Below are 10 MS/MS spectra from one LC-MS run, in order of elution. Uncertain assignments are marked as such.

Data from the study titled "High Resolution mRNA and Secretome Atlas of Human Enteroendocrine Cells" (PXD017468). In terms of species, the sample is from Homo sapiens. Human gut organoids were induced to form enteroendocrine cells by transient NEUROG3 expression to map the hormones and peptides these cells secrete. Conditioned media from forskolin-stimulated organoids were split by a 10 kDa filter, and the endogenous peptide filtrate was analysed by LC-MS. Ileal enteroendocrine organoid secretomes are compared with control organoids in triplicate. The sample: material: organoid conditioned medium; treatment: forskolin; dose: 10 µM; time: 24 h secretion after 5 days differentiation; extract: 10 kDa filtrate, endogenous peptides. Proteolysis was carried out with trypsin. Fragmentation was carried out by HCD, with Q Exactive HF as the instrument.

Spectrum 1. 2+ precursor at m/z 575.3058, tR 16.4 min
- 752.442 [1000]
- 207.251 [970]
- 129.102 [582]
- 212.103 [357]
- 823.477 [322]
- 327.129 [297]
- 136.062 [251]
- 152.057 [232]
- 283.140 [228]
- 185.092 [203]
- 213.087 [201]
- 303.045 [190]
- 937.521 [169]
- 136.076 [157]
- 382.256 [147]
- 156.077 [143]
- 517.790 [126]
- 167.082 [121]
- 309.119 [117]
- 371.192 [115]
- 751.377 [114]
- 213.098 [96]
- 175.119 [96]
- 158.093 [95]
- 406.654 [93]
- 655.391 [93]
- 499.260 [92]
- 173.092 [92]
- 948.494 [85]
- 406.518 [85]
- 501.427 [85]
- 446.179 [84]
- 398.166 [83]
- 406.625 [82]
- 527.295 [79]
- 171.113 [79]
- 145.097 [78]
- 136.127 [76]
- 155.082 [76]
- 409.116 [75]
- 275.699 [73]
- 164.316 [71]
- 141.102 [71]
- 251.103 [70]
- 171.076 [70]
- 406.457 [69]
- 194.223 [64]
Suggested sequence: DPNAPKRPPSA
Assignment confidence: 0.99
Also possible: none
PTMs: none
Mass error: +2.8 ppm
Share of listed intensity explained: 39%
Bond coverage: 7 of 10
Peak assignments:
752.442 → y7
823.477 → y8
327.129 → b3
283.140 → internal-PNA
185.092 → a2
213.087 → b2
937.521 → y9
382.256 → internal-PKR
517.790 → y10++
309.119 → b3-H2O
371.192 → y4
655.391 → y6
398.166 → b4
527.295 → y5

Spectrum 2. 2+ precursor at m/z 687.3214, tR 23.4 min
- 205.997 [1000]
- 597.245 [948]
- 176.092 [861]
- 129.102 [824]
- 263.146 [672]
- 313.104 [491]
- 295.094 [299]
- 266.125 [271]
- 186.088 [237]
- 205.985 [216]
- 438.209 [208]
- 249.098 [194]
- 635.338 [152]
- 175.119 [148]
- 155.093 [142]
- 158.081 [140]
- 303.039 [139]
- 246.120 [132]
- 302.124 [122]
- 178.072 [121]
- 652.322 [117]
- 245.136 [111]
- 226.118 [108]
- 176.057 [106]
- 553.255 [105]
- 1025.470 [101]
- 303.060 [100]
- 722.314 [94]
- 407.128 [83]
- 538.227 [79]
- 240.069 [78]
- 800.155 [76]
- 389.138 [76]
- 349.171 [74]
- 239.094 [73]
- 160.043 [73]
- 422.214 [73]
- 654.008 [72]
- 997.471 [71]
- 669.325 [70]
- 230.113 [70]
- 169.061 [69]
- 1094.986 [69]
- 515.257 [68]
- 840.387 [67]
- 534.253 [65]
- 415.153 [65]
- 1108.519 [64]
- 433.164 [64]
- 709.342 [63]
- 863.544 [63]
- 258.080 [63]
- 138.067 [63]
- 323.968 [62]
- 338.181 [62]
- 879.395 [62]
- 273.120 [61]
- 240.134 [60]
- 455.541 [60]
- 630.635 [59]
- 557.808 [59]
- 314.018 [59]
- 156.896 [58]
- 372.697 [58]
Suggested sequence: HQGVMVGMGQKDS
Assignment confidence: 0.90
Also possible: none
PTMs: none
Mass error: +4.0 ppm
Share of listed intensity explained: 13%
Bond coverage: 7 of 12
Peak assignments:
266.125 → b2
249.098 → b2-NH3
652.322 → b6
553.255 → b5
1025.470 → b10
722.314 → y7
349.171 → y3
422.214 → b4
997.471 → a10
840.387 → b8
534.253 → y5
1108.519 → y11
709.342 → b7
879.395 → b9-H2O

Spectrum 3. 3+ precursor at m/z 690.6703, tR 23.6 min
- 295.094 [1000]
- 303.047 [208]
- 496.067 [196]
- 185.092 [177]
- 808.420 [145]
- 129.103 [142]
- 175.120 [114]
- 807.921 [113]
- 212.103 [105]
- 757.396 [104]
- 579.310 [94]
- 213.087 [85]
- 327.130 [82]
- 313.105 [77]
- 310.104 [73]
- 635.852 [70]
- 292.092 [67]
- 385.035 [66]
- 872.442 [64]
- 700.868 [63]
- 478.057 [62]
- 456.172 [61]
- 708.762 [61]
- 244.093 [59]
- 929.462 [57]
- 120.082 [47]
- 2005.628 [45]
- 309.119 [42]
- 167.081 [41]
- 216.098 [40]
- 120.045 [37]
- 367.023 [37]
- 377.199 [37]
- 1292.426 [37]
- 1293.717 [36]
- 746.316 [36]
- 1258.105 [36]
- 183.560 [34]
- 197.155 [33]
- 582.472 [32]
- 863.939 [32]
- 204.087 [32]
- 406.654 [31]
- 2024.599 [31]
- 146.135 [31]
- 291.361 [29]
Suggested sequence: DPNETNEIANANSRQQIR
Assignment confidence: 0.90
Also possible: none
PTMs: none
Mass error: +0.2 ppm
Share of listed intensity explained: 31%
Bond coverage: 7 of 17
Peak assignments:
185.092 → a2
808.420 → y14++ iso1
175.120 → y1
807.921 → y14++
757.396 → y13++
579.310 → y10++
213.087 → b2
327.130 → b3
310.104 → b3-NH3
635.852 → y11++
872.442 → y15++
456.172 → b4
929.462 → y16++
309.119 → b3-H2O

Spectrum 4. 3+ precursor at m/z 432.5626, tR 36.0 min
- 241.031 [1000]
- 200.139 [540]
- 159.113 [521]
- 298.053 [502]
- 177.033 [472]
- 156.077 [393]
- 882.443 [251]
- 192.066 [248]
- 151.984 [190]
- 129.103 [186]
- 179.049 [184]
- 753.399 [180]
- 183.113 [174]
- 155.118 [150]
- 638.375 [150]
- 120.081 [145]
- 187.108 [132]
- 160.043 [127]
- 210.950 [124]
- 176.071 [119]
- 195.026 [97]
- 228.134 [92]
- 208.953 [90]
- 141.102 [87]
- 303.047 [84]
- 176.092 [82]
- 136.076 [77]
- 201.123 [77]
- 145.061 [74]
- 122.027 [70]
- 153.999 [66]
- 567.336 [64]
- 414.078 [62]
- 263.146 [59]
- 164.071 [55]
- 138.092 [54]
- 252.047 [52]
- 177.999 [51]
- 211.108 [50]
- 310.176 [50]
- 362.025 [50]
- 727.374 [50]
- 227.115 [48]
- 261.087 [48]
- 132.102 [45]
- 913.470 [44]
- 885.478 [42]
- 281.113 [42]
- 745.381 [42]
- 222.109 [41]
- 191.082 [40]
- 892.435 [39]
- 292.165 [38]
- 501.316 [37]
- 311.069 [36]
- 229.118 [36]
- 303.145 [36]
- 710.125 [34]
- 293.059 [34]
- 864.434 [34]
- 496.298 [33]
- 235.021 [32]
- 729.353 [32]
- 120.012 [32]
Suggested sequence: NLSVEDAARLAH
Assignment confidence: 0.99
Also possible: none
PTMs: none
Mass error: +2.3 ppm
Share of listed intensity explained: 23%
Bond coverage: 8 of 11
Peak assignments:
200.139 → a2
156.077 → y1
882.443 → y8
753.399 → y7
638.375 → y6
228.134 → b2
567.336 → y5
211.108 → b2-NH3
227.115 → y2
864.434 → y8-H2O
496.298 → y4

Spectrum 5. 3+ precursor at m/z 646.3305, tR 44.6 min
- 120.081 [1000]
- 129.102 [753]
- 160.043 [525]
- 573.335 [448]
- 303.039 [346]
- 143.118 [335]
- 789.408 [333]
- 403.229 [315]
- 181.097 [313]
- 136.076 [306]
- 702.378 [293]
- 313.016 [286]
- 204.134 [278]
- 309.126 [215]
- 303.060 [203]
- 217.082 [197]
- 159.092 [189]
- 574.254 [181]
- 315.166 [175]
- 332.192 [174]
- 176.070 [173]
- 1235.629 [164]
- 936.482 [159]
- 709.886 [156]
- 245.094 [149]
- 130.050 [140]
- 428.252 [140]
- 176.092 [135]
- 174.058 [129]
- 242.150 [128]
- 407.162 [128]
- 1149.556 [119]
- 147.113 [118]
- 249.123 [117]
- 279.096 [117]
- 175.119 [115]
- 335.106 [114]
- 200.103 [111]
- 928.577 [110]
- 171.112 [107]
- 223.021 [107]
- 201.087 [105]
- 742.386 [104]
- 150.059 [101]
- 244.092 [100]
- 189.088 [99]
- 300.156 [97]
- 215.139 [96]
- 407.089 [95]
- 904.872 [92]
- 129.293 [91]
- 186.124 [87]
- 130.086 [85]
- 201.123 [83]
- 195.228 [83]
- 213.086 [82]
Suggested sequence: M[Oxidation]PSEIKGLEFSEGLAQGK
Assignment confidence: 0.98
Also possible: none
PTMs: oxidation on M1
Mass error: +4.4 ppm
Share of listed intensity explained: 49%
Bond coverage: 11 of 17
Peak assignments:
120.081 → immonium F
129.102 → y1-H2O
573.335 → y6
789.408 → y8
403.229 → y4
181.097 → b2-CH4SO
702.378 → y7
204.134 → y2
574.254 → b5
315.166 → y3-NH3
332.192 → y3
1235.629 → y12
936.482 → y9
245.094 → b2
428.252 → internal-EIKG
242.150 → internal-GLA
147.113 → y1
300.156 → internal-GLE
186.124 → y2-H2O
130.086 → y1-NH3

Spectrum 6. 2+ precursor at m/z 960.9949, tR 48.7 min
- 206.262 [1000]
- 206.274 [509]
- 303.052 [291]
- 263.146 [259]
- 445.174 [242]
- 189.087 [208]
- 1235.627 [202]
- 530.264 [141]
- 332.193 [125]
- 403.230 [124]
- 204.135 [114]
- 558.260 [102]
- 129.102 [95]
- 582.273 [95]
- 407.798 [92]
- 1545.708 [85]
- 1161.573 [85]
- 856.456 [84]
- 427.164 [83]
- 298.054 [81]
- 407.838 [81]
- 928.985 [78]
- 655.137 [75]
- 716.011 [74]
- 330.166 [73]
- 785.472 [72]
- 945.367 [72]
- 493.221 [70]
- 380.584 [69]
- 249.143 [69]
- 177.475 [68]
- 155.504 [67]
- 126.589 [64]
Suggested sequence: MPSEIKGLEFSEGLAQGK
Assignment confidence: 0.90
Also possible: none
PTMs: none
Mass error: +4.7 ppm
Share of listed intensity explained: 30%
Bond coverage: 7 of 17
Peak assignments:
445.174 → b4
1235.627 → y12
530.264 → a5
332.193 → y3
403.230 → y4
204.135 → y2
558.260 → b5
129.102 → y1-H2O
1161.573 → y11-NH3
856.456 → b8
427.164 → b4-H2O
330.166 → internal-SEI

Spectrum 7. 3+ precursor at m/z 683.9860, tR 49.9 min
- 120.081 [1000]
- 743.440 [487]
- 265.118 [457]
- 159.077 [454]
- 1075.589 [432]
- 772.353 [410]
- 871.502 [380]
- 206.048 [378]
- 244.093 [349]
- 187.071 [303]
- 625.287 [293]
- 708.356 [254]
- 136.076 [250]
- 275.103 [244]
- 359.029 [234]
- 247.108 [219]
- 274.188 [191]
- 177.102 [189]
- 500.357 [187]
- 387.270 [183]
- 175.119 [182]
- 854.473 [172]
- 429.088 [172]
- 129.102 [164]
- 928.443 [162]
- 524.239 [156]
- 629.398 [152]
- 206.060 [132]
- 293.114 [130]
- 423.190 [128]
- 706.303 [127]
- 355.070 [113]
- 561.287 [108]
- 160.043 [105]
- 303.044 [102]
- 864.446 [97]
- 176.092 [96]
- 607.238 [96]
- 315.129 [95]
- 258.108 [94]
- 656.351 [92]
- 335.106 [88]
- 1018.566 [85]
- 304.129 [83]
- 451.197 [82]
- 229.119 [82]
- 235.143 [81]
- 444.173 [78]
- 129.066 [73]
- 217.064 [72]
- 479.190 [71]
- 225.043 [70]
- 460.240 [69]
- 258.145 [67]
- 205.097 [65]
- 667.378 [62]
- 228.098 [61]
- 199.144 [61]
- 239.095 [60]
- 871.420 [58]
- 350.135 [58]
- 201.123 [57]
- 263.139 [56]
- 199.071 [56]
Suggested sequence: DAGAEYVVESTGVFTTM[Oxidation]EK
Assignment confidence: 0.99
Also possible: none
PTMs: oxidation on M17
Mass error: +5.5 ppm
Share of listed intensity explained: 44%
Bond coverage: 12 of 18
Peak assignments:
120.081 → immonium F
159.077 → a2
772.353 → y6
244.093 → b3
187.071 → b2
625.287 → y5
708.356 → y6-CH4SO
136.076 → immonium Y
129.102 → y1-H2O
928.443 → y8
524.239 → y4
423.190 → y3
706.303 → b7
561.287 → y5-CH4SO
864.446 → y8-CH4SO
607.238 → b6
315.129 → b4
258.108 → internal-GAE
444.173 → b5
460.240 → y4-CH4SO
258.145 → y2-H2O
871.420 → y7
350.135 → internal-TTM[Oxidation]

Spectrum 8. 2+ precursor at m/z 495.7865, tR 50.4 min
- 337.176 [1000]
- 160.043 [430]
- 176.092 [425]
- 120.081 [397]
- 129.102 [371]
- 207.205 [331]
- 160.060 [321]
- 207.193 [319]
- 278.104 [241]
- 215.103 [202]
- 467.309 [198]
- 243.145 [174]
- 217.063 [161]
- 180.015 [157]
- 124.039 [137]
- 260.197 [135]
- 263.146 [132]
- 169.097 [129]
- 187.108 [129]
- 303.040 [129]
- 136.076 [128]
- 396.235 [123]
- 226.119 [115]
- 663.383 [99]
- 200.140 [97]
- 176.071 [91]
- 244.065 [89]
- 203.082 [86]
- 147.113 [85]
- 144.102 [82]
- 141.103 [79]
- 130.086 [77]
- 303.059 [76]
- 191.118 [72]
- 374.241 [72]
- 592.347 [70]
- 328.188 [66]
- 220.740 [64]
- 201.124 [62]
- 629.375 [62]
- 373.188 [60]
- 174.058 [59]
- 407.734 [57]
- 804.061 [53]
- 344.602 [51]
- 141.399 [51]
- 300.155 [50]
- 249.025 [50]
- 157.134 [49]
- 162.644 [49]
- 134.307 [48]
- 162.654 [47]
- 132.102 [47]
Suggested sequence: VDIAAFNKI
Assignment confidence: 0.85
Also possible: none
PTMs: none
Mass error: +3.9 ppm
Share of listed intensity explained: 15%
Bond coverage: 6 of 8
Peak assignments:
120.081 → immonium F
215.103 → b2
260.197 → y2
187.108 → a2
663.383 → y6
374.241 → y3
592.347 → y5
328.188 → b3
132.102 → y1

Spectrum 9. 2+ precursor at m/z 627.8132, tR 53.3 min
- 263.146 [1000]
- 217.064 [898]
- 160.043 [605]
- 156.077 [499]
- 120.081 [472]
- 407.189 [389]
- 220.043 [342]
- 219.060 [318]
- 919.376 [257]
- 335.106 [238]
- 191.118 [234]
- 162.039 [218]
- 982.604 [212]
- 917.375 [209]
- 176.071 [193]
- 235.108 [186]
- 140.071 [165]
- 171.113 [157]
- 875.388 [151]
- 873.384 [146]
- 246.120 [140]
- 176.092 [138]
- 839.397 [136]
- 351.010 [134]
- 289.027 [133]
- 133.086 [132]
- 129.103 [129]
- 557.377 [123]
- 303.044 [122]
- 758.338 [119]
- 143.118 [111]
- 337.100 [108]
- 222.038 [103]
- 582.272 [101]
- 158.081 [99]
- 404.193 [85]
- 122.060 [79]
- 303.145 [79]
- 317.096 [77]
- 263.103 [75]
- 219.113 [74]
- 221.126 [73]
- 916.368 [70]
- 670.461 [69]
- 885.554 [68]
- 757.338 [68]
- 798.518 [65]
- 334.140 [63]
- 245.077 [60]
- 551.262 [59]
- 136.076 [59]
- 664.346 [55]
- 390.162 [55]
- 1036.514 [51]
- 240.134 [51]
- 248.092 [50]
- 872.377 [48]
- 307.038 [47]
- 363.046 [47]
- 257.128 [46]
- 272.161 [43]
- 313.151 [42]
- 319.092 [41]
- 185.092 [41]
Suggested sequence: AFDEKLFTFH
Assignment confidence: 0.90
Also possible: none
PTMs: none
Mass error: +3.0 ppm
Share of listed intensity explained: 16%
Bond coverage: 7 of 9
Peak assignments:
156.077 → y1
120.081 → immonium F
191.118 → a2
404.193 → y3
303.145 → y2
219.113 → b2
334.140 → b3
551.262 → y4
664.346 → y5
1036.514 → y8

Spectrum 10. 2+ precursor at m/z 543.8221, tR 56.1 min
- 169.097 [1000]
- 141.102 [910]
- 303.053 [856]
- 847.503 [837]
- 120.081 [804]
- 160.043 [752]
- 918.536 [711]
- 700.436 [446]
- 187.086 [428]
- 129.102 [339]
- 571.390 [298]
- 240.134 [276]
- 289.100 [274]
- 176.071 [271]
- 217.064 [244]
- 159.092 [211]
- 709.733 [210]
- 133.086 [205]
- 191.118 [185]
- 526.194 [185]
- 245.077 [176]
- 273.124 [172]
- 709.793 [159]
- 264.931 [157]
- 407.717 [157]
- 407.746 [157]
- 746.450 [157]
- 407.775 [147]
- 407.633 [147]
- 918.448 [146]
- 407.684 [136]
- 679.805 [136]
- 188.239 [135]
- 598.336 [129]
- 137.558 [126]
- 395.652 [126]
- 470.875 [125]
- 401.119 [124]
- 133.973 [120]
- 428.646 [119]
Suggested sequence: APAFEGRILL
Assignment confidence: 0.65
Also possible: none
Peak assignments:
169.097 → b2
141.102 → a2
847.503 → y7
120.081 → immonium F
918.536 → y8
700.436 → y6
571.390 → y5
240.134 → b3